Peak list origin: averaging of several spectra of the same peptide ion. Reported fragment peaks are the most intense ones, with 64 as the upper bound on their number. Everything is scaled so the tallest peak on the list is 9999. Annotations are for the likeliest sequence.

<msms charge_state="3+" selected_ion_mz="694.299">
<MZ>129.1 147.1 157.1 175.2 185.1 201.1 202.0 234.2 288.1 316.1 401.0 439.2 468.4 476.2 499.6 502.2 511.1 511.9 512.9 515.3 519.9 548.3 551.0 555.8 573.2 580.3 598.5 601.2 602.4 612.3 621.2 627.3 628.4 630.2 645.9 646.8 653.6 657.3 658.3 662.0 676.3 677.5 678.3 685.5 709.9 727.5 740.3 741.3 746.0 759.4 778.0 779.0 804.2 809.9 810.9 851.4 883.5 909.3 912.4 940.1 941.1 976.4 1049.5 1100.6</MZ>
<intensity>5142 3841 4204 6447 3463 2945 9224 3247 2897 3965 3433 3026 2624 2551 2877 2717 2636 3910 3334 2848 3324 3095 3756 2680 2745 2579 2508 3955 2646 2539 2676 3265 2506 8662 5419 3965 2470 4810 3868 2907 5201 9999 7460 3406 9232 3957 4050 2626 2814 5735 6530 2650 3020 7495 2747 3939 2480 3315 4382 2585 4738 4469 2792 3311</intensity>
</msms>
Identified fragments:
175.2 y1
657.3 y5
976.4 y8
709.9 y12 2+
759.4 y13 2+
809.9 y14 2+
883.5 y15 2+
627.3 y16 3+
202.0 b2
316.1 b3
157.1 y1-H2O
288.1 a3
573.2 b11-NH3 2+ or b11-H2O 2+
Sequences that fit: {"SNNFTVSAM(+15.99)HGDM(+15.99)PQQER": "99%"}
PTMs: oxidation on M9 and oxidation on M13
Monoisotopic mass: 2079.8738 Da
Matched intensity: 26%

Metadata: This one is from Zea mays. MS/MS fragmentation: HCD. Fragments were measured at unit resolution, so match them within 0.5 m/z.